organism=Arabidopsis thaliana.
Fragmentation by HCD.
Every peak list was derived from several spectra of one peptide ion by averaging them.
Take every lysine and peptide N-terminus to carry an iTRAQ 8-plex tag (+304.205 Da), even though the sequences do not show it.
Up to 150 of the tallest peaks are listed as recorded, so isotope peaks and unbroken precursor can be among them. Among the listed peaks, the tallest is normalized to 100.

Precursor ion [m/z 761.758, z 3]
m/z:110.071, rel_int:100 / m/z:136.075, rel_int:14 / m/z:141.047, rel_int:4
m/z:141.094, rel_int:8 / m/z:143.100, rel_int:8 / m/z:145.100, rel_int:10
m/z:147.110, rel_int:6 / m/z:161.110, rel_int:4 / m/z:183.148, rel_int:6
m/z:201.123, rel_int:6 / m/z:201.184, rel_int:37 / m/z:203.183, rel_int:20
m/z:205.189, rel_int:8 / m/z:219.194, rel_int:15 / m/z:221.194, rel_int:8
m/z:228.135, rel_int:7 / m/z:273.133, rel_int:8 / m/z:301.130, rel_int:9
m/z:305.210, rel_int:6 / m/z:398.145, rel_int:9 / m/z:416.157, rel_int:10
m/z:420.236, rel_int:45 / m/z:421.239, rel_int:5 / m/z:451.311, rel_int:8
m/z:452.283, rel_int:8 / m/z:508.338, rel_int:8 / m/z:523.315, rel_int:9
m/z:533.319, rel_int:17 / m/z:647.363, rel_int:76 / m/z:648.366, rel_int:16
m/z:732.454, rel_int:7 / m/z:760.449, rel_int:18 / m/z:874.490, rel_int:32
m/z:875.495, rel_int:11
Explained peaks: 451.311 [y1], 508.338 [y2], 420.236 [b1], 533.319 [b2], 647.363 [b3], 874.490 [b5], 228.135 [internal-LN], 273.133 [internal-HY-CO], 301.130 [internal-HY], 416.157 [internal-HYD], 110.071 [Imm-H], 136.075 [Imm-Y], 305.210 [whole tag], 421.239 [b1 M+1], 648.366 [b3 M+1], 875.495 [b5 M+1]
Likeliest peptide: DLNINPLHYDLYGK, fairly confident
Formula: C91[13C]14H163N25[15N]2O29; Monoisotopic mass: 2282.2520 Da; Share of listed intensity explained: 66%; Bond coverage: 6 of 13